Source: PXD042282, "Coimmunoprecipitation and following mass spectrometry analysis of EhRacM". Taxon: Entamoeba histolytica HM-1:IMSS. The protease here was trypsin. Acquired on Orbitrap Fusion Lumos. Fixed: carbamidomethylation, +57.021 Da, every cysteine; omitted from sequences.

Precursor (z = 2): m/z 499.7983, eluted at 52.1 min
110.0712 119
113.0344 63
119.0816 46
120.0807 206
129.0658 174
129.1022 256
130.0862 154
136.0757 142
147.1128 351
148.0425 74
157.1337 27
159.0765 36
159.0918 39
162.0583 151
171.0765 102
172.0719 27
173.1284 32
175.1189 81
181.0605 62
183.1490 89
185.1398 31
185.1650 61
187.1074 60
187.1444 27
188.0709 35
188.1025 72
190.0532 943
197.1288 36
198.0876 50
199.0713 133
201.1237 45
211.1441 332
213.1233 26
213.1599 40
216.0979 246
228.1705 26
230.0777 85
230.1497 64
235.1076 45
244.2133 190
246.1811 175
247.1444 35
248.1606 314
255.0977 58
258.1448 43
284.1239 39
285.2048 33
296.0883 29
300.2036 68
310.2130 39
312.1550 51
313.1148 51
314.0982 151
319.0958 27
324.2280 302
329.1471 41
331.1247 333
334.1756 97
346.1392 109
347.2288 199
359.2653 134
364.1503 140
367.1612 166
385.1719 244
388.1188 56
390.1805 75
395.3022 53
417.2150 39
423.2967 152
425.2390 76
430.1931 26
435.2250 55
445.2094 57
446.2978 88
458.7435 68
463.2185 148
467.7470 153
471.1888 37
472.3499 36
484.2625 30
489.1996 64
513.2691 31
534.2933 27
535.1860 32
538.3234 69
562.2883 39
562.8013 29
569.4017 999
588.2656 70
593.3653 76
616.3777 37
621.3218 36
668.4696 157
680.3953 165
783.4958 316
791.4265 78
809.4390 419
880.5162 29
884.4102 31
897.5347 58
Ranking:
  TNDVPLIVK | high
Mods: none; Backbone bonds with an ion: 8 of 8; Measured neutral mass: 997.582 Da; Residues whose order the peaks leave open: none
Peak labels: 129.1022: y1-H2O | 130.0862: y1-NH3 | 147.1128: y1 | 188.1025: a2 | 198.0876: b2-H2O | 199.0713: b2-NH3 | 216.0979: b2 | 228.1705: y2-H2O | 246.1811: y2 | 285.2048: y5^2 | 310.2130: VPL internal | 312.1550: DVP internal | 313.1148: b3-H2O | 314.0982: b3-NH3 | 324.2280: PLI internal | 329.1471: NDV internal | 331.1247: b3 | 359.2653: y3 | 423.2967: VPLI internal | 425.2390: DVPL internal | 430.1931: b4 | 472.3499: y4 | 569.4017: y5 | 668.4696: y6 | 783.4958: y7 | 880.5162: y8-NH3 | 897.5347: y8